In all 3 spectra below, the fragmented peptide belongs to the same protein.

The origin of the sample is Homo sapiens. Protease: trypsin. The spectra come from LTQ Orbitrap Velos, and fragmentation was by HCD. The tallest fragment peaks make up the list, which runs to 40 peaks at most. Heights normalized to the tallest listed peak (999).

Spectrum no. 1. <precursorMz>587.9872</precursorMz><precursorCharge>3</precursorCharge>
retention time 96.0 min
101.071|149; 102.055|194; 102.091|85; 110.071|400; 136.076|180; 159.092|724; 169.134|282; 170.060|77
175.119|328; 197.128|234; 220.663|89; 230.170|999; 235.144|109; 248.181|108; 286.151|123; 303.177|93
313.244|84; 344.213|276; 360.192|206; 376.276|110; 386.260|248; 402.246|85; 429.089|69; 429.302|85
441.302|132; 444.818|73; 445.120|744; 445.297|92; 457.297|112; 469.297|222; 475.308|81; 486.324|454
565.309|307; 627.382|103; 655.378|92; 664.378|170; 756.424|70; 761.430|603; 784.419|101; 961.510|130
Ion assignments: 175.119 is y1 +R, 303.177 is y2 +Q, 402.246 is y3 +V, 565.309 is y4 +Y, 664.378 is y5 +V, 761.430 is y6 +P, 961.510 is y8 +AE, 486.324 is b2 +QK[TMT6plex], 286.151 is y2-NH3, 469.297 is b2-NH3, 655.378 is b3-NH3, 784.419 is b4-NH3, 101.071 is a1, 169.134 is internal PV-CO, 197.128 is internal PV, 360.192 is internal PVY, 102.055 is immonium E, 136.076 is immonium Y, 159.092 is immonium W, 230.170 is whole tag
Leading candidate: QK[TMT6plex]WEAEPVYVQR
Reliability: secure

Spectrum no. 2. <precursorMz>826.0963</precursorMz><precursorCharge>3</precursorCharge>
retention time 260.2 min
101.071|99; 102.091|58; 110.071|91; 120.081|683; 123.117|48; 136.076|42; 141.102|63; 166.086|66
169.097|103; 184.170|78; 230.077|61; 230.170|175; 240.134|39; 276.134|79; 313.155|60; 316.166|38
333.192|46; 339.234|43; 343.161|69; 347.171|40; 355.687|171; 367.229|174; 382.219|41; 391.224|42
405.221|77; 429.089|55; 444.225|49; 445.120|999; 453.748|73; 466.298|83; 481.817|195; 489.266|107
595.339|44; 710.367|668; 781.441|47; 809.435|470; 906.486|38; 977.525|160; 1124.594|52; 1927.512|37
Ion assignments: 166.086 is y1 +F, 313.155 is y2 +F, 367.229 is b1 +[TMT6plex]-H, 466.298 is b2 +V, 595.339 is b3 +E, 710.367 is b4 +D, 355.687 is b4++, 809.435 is b5 +V, 405.221 is b5++, 906.486 is b6 +P, 453.748 is b6++, 977.525 is b7 +A, 489.266 is b7++, 1124.594 is b8 +F, 339.234 is a1, 781.441 is a5, 141.102 is internal PA-CO, 169.097 is internal PA, 230.077 is internal ND, 276.134 is internal FQ, 316.166 is internal PAF, 343.161 is internal LND, 347.171 is internal AFQ, 444.225 is internal PAFQ, 101.071 is immonium Q, 110.071 is immonium H, 120.081 is immonium F, 230.170 is whole tag
Leading candidate: [TMT6plex]-HVEDVPAFQALGSLNDLQFF
Reliability: secure

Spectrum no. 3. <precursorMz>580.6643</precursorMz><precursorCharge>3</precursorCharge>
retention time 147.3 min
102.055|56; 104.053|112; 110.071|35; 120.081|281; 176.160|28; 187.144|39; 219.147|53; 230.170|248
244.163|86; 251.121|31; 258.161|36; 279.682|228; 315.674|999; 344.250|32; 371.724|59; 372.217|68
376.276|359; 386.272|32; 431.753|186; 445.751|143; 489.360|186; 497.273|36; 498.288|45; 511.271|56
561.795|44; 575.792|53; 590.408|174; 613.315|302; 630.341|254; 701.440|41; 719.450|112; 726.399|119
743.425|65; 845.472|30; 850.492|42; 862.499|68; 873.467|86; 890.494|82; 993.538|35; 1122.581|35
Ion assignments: 376.276 is y1 +K[TMT6plex], 489.360 is y2 +L, 590.408 is y3 +T, 719.450 is y4 +E, 850.492 is y5 +M, 386.272 is b1 +[TMT6plex]-R, 258.161 is b2++ +E, 630.341 is b3 +D, 315.674 is b3++, 743.425 is b4 +I, 372.217 is b4++, 890.494 is b5 +F, 445.751 is b5++, 511.271 is b6++ +M, 575.792 is b7++ +E, 701.440 is y4-H2O, 498.288 is b2-NH3, 613.315 is b3-NH3, 726.399 is b4-NH3, 873.467 is b5-NH3, 862.499 is a5, 102.055 is immonium E, 104.053 is immonium M, 120.081 is immonium F, 230.170 is whole tag
Leading candidate: [TMT6plex]-REDIFMETLK[TMT6plex]
Reliability: secure

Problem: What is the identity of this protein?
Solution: Zinc-alpha-2-glycoprotein (AZGP1, P25311).

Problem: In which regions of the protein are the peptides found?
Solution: HVEDVPAFQALGSLNDLQFF (40-59), REDIFMETLK (93-102), QKWEAEPVYVQR (166-177).

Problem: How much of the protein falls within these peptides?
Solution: The peptides include 42 of the 298 residues of the protein (14%).